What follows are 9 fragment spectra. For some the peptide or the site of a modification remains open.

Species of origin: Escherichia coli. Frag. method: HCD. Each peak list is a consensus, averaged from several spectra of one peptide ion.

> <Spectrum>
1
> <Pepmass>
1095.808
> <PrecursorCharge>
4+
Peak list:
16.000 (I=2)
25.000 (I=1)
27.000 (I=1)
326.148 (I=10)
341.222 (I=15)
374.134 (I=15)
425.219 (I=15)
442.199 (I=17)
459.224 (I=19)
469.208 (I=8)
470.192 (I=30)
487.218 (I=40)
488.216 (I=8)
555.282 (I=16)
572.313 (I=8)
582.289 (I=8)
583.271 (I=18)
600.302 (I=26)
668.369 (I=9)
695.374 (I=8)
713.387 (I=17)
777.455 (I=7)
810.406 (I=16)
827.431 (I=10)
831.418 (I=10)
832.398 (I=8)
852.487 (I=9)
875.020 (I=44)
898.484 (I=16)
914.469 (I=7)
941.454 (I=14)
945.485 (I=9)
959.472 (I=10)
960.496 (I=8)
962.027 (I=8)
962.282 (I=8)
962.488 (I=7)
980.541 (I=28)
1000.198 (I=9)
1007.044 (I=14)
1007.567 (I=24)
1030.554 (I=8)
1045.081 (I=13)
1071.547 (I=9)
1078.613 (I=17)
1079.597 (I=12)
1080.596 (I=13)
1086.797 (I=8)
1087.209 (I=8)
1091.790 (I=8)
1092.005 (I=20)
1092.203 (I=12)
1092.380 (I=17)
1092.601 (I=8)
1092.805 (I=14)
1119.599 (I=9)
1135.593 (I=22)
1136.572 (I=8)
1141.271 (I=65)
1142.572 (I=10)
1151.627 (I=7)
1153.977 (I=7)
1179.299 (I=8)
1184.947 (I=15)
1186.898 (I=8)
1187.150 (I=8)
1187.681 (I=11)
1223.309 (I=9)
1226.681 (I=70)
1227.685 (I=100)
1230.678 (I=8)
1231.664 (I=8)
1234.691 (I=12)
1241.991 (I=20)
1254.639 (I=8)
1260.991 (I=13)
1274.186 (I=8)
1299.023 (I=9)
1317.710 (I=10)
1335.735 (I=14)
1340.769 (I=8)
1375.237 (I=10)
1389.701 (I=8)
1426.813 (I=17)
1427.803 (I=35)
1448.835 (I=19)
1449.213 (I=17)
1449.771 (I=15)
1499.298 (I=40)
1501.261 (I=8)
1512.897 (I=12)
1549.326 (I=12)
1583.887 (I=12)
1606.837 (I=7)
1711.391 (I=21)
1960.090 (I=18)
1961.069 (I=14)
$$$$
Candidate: SGDNIILNMPN(+0.98)NVTFDSSSATLKPAGANTLTGVAMVLKEYPK (very weak); alternatively SGDNIILN(+0.98)MPNNVTFDSSSATLKPAGANTLTGVAMVLKEYPK (very weak); alternatively SGDNIILNMPNN(+0.98)VTFDSSSATLKPAGANTLTGVAMVLKEYPK (very weak)
Positional isomers that this scan does not fully resolve.
Peak annotations (top candidate):
487.218  b5
1499.298  y29^2
470.192  b5-NH3
980.541  y19^2
600.302  b6
1007.567  y8
459.224  a5
1448.835  y13
1960.090  y19
583.271  b6-NH3
713.387  b7
1078.613  y9
810.406  b8-NH3
341.222  internal NII
374.134  b4
941.454  b9-NH3
1335.735  y12
1961.069  y19 13C
1260.991  y36^3
1234.691  y11
827.431  b8
1317.710  y26^2
1375.237  y27^2
668.369  y12^2
1223.309  y35^3
1187.150  y23^2
488.216  b5 13C
1092.601  y21-NH3^2
572.313  a6
695.374  b7-H2O
1230.678  y24^2
469.208  b5-H2O
1274.186  y25^2
582.289  b6-H2O
777.455  y6
1151.627  y22^2

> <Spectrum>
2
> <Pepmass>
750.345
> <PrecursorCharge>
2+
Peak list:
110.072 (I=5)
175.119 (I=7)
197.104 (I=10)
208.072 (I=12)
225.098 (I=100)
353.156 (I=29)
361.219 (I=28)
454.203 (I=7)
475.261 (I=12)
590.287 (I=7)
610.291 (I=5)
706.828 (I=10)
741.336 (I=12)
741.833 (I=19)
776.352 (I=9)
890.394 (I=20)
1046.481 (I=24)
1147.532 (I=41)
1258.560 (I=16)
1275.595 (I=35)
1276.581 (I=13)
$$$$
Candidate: SHQTGVNGEN(+0.98)NSVR (moderate); alternatively SHQTGVNGENN(+0.98)SVR (very weak)
Positional isomers that this scan does not fully resolve.
Peak annotations (top candidate):
225.098  b2
1147.532  y11
1275.595  y12
353.156  b3
361.219  y3
1046.481  y10
890.394  y8
741.833  parent-NH3^2
1258.560  y12-NH3
1276.581  y12 13C
475.261  y4
741.336  parent-H2O^2
706.828  y13^2
197.104  a2
776.352  y7
175.119  y1
454.203  b4
590.287  y5
610.291  b6
110.072  Imm-H

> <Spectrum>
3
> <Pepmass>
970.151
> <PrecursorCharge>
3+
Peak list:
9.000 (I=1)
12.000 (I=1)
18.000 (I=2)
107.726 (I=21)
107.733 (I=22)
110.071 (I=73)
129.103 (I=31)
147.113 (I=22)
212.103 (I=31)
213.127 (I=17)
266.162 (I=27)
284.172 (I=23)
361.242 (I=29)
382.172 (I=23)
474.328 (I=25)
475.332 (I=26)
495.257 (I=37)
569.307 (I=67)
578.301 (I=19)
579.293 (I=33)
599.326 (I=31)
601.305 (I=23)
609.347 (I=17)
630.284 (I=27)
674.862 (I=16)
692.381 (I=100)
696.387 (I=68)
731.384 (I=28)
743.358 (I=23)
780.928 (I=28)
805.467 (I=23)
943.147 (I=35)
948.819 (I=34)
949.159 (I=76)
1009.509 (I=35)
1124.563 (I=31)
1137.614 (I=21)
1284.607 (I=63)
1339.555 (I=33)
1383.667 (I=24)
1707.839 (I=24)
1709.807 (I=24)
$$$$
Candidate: RM(+15.99)EAAGKPTN(+0.98)KPNLVC(+57.02)GPVQIC(+57.02)WHK (strong)
Residues whose order the peaks leave open: R1-K11, P12-L14, G17-Q20, C22-W23
Peak annotations:
949.159  parent-CH4SO^3 13C
110.071  Imm-H
696.387  b7-CH4SO
1284.607  y10
1009.509  b10-CH4SO
948.819  parent-CH4SO^3
1124.563  y9
129.103  y1-H2O
266.162  y2-H2O
630.284  y4
1383.667  y11
1707.839  y14
743.358  y5
601.305  b11^2
284.172  y2
147.113  y1
1137.614  b11-CH4SO

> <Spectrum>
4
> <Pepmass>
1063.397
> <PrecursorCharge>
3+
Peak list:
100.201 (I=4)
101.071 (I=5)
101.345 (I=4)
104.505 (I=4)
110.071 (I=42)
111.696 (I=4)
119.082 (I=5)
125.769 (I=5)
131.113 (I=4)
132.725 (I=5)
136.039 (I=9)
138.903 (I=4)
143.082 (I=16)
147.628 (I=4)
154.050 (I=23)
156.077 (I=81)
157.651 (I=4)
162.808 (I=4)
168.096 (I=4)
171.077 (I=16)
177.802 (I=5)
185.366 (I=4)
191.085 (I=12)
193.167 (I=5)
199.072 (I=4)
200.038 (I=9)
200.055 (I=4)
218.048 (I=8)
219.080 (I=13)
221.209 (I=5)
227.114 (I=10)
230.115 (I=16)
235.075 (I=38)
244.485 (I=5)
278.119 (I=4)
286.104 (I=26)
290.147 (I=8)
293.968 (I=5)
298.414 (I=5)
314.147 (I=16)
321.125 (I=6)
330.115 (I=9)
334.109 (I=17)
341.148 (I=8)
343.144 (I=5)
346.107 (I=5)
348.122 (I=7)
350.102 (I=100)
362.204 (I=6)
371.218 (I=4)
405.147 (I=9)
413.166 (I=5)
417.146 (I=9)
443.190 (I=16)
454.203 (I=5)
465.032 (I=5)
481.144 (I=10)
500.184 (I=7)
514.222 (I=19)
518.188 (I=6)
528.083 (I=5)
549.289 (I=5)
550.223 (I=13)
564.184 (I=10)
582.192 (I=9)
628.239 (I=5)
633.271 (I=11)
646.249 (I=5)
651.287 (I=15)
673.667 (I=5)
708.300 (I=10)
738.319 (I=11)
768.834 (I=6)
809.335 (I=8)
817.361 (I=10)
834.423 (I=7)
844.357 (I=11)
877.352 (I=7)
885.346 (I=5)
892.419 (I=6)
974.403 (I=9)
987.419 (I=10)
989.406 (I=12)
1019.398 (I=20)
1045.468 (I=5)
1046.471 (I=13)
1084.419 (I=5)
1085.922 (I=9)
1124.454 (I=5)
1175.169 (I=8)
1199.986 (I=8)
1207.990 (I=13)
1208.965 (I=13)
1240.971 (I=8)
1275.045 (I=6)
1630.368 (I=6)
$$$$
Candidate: SM(+15.99)DMTQPEGEHSAHEGMEGMDM(+15.99)SHAESAH (weak); alternatively SMDM(+15.99)TQPEGEHSAHEGMEGMDM(+15.99)SHAESAH (very weak); alternatively SM(+15.99)DMTQPEGEHSAHEGMEGM(+15.99)DMSHAESAH (very weak); alternatively SM(+15.99)DMTQPEGEHSAHEGM(+15.99)EGMDMSHAESAH (very weak)
Positional isomers that this scan does not fully resolve.
Peak annotations (top candidate):
350.102  b3
156.077  y1
110.071  Imm-H
235.075  b2
286.104  b3-CH4SO
514.222  y5
314.147  y3
443.190  y4
171.077  b2-CH4SO
651.287  y6
550.223  internal PEGEH
738.319  y7
633.271  y6-H2O
481.144  b4
564.184  b5-H2O
227.114  y2
330.115  internal DMT-H2O
417.146  b4-CH4SO
582.192  b5
348.122  internal DMT
518.188  b5-CH4SO
1124.454  y11-CH4SO
646.249  b6-CH4SO
413.166  internal PEGE
101.071  Imm-Q

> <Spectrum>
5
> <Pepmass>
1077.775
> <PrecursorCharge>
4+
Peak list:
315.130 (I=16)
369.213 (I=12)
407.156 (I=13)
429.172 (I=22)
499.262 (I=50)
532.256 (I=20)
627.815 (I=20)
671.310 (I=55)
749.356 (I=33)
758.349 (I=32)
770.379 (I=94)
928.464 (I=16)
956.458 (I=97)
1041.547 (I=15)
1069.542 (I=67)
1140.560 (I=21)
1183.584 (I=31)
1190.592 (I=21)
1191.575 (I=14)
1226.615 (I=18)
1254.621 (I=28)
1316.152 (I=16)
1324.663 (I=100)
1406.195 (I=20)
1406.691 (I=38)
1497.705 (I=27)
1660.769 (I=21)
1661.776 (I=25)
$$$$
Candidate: RLGGN(+0.98)GDVWLNANEYPTAVEFQLTQQTLNRYPEC(+57.02)QPK (strong)
Residues whose order the peaks leave open: R1-N5, G6-D7, N13-E14, P16-V19, E20-Y31, P32-E33, C34-K37
Peak annotations:
1324.663  y22^2
956.458  b9
770.379  b8
1069.542  b10
671.310  b7
499.262  b5
1406.691  y23^2 13C
749.356  b14^2
758.349  y6
1183.584  b11
1254.621  b12
1497.705  b14
1661.776  b15 13C
429.172  internal NANE
1140.560  y18^2
1660.769  b15
1406.195  y23^2
627.815  b12^2
532.256  y4
1226.615  a12
1316.152  y22-NH3^2
315.130  internal ANE
928.464  a9
1041.547  a10
407.156  internal NEY
369.213  internal PTAV

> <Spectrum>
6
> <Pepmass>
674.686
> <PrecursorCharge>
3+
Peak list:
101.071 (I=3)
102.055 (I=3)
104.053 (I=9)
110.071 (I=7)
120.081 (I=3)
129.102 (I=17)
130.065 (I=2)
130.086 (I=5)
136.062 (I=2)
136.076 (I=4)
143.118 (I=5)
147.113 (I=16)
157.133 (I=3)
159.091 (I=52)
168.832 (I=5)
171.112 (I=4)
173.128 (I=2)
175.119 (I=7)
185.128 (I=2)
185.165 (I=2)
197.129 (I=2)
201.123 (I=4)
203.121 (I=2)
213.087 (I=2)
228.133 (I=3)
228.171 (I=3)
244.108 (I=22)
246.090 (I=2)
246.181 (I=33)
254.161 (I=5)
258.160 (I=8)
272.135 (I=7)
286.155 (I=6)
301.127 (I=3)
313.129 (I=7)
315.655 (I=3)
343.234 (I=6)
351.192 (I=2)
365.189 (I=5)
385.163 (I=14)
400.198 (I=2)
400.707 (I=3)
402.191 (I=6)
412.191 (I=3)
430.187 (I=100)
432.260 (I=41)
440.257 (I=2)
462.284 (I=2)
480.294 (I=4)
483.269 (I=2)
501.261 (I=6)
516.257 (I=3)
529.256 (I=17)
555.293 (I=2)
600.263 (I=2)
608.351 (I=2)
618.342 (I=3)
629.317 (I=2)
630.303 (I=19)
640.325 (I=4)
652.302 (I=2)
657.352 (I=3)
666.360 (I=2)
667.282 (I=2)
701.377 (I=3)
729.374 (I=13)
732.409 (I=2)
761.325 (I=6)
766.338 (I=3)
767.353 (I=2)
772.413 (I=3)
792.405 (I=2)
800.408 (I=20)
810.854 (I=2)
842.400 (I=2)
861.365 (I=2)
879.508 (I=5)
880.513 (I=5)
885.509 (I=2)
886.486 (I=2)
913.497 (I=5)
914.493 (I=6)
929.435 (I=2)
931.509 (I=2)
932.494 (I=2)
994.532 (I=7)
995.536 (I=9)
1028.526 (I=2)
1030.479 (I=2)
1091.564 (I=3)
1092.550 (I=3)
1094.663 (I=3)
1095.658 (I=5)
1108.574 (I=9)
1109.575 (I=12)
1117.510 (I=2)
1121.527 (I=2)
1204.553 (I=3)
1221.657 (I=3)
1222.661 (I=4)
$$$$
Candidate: RN(+0.98)MINVALN(+0.98)N(+0.98)GTLQHPVK (moderate); alternatively RNMIN(+0.98)VALN(+0.98)N(+0.98)GTLQHPVK (very weak)
Positional isomers that this scan does not fully resolve.
Peak annotations (top candidate):
246.181  y2
800.408  b7
630.303  b5
129.102  y1-H2O
147.113  y1
385.163  b3-H2O
729.374  b6
1109.575  y10
104.053  Imm-M
995.536  y9 13C
272.135  b2
994.532  y9
110.071  Imm-H
343.234  y3
880.513  y8 13C
913.497  b8
365.189  b6^2
130.086  y1-NH3
879.508  y8
1222.661  y11
480.294  y4
701.377  a6
228.171  y2-H2O
315.655  b5^2
1092.550  y10-NH3
101.071  Imm-Q
400.707  b7^2
516.257  b4
772.413  a7
1091.564  y10-H2O
555.293  y10^2
885.509  a8
440.257  y8^2
608.351  y5
1028.526  b9
462.284  y4-H2O

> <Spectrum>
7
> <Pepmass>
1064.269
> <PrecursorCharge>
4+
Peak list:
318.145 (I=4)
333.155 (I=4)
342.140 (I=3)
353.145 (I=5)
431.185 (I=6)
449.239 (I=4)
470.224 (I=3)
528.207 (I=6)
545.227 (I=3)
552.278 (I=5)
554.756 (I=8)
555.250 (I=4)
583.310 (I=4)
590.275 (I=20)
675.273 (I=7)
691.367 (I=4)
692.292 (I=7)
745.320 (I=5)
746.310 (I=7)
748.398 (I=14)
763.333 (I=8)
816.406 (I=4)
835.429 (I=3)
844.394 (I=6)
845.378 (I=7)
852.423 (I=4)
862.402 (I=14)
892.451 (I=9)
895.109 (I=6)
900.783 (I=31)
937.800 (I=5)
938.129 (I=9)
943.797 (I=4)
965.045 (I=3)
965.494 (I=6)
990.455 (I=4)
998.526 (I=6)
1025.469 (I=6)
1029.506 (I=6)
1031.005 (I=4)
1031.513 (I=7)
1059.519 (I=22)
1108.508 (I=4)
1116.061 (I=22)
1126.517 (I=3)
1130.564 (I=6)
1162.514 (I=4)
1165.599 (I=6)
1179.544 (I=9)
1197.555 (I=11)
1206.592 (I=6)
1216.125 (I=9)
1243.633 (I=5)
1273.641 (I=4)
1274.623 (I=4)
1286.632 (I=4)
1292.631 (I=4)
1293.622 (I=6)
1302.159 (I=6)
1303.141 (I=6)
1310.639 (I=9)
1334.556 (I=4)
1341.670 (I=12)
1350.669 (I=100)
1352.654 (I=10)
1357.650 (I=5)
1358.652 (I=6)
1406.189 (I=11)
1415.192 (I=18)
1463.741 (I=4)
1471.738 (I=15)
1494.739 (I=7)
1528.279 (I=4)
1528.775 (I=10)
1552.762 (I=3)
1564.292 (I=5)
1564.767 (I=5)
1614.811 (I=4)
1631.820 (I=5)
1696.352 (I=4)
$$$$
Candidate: SGSQANFAVYTALLEPGDTVLGMN(+0.98)LAHGGHLTHGSPVN(+0.98)FSGK (moderate); alternatively SGSQAN(+0.98)FAVYTALLEPGDTVLGMN(+0.98)LAHGGHLTHGSPVNFSGK (very weak)
Positional isomers that this scan does not fully resolve.
Peak annotations (top candidate):
862.402  b9
1341.670  y39^3
1197.555  b12
1310.639  b13
1179.544  b12-H2O
763.333  b8
692.292  b7
746.310  b8-NH3
675.273  b7-NH3
845.378  b9-NH3
1025.469  b10
528.207  b6-NH3
431.185  b5
1293.622  b13-NH3
844.394  b9-H2O
1303.141  y26^2
1631.820  b16-H2O
745.320  b8-H2O
1564.767  y31^2
1614.811  y16-H2O
1292.631  b13-H2O
1108.508  b11-H2O
318.145  y6-NH3^2
852.423  y17^2
333.155  internal ANF
1274.623  y25^2
691.367  y13^2
583.310  internal PGDTVL
449.239  internal YTAL
1463.741  y29-H2O^2
1552.762  b15
470.224  internal PGDTV
342.140  b4-H2O
545.227  b6
1126.517  b11

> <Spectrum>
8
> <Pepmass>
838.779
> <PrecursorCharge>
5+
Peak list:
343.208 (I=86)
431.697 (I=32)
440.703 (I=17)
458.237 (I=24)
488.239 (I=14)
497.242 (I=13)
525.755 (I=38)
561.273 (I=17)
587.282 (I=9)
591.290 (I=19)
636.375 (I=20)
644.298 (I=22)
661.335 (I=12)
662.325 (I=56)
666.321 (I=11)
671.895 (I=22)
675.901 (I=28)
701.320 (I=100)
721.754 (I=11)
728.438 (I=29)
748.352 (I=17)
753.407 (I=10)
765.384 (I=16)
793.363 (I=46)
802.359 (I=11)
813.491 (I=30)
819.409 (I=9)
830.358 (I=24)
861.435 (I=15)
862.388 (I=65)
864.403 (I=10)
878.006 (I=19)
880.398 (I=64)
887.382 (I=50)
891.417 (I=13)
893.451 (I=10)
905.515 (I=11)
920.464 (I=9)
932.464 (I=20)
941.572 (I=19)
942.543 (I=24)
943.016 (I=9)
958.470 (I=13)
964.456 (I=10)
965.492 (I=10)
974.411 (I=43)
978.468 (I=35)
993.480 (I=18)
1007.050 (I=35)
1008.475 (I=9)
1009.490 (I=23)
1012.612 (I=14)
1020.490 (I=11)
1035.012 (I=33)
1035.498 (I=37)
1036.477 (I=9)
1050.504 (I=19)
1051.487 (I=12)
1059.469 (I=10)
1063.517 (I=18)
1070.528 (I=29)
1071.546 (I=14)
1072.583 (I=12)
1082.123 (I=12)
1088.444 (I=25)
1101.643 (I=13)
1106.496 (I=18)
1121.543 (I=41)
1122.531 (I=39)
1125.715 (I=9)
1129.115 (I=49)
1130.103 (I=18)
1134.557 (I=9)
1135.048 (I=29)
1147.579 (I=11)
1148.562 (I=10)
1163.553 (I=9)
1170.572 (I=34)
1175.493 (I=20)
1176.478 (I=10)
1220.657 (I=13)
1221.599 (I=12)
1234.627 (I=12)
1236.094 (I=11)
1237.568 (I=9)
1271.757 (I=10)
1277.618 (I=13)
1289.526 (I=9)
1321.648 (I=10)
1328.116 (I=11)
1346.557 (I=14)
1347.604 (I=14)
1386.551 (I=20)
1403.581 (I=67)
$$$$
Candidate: RFDTAAMSIGALSPEAHEALAEAMN(+0.98)SIGGN(+0.98)SNSGEGGEDPAR (moderate); alternatively RFDTAAMSIGALSPEAHEALAEAMNSIGGN(+0.98)SN(+0.98)SGEGGEDPAR (very weak); alternatively RFDTAAMSIGALSPEAHEALAEAMN(+0.98)SIGGNSN(+0.98)SGEGGEDPAR (very weak)
Positional isomers that this scan does not fully resolve.
Peak annotations (top candidate):
701.320  y7
343.208  y3
862.388  b8-H2O
880.398  b8
662.325  b6
887.382  y9
793.363  b7
974.411  y10
1121.543  b11
1122.531  b11 13C
525.755  b10^2
1035.498  b20^2 13C
978.468  b19^2
1170.572  b23^2
1035.012  b20^2
431.697  b8-H2O^2
1070.528  b21^2
1135.048  b22^2
1088.444  y11
458.237  y4
830.358  y8
644.298  y6
1175.493  y12
1050.504  b10
591.290  b5
993.480  b9
561.273  b11^2
440.703  b8^2
765.384  b15-H2O^2
488.239  b9-H2O^2
497.242  b9^2
661.335  b13^2
1234.627  b12
1236.094  b24^2
1328.116  b26-H2O^2
1321.648  b13
1176.478  y12 13C
965.492  a9
587.282  y5

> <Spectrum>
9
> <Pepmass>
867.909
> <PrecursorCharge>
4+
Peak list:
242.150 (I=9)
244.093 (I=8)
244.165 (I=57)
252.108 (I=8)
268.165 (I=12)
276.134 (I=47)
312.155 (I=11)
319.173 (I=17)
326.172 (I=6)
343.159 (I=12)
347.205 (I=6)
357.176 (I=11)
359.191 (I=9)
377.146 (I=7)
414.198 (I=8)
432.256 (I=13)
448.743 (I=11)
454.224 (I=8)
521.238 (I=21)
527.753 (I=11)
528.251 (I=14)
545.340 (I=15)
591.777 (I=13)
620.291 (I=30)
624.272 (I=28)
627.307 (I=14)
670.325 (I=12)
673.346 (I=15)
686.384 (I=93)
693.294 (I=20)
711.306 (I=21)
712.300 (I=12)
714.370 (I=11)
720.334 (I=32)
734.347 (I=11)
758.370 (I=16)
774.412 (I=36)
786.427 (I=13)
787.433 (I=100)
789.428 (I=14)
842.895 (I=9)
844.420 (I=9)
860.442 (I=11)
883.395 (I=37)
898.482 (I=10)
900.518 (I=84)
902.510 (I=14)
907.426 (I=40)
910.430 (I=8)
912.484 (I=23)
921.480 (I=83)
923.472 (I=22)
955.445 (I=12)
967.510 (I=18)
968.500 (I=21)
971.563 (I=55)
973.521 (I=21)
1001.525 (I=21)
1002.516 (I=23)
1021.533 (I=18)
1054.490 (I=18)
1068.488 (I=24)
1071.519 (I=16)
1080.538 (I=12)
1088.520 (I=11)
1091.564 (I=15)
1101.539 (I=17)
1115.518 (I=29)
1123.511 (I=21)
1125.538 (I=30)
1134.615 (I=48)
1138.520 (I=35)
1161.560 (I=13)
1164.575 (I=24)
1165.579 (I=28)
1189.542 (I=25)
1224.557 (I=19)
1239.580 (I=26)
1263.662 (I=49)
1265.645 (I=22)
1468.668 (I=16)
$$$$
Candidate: SLEAN(+0.98)N(+0.98)GHDGTWIAHPGLADTAM(+15.99)AVFNDILGSR (weak)
Peak annotations:
921.480  y8
774.412  y7
1189.542  b23^2
923.472  y18-H2O^2
319.173  y3
545.340  y5
432.256  y4
312.155  b3-H2O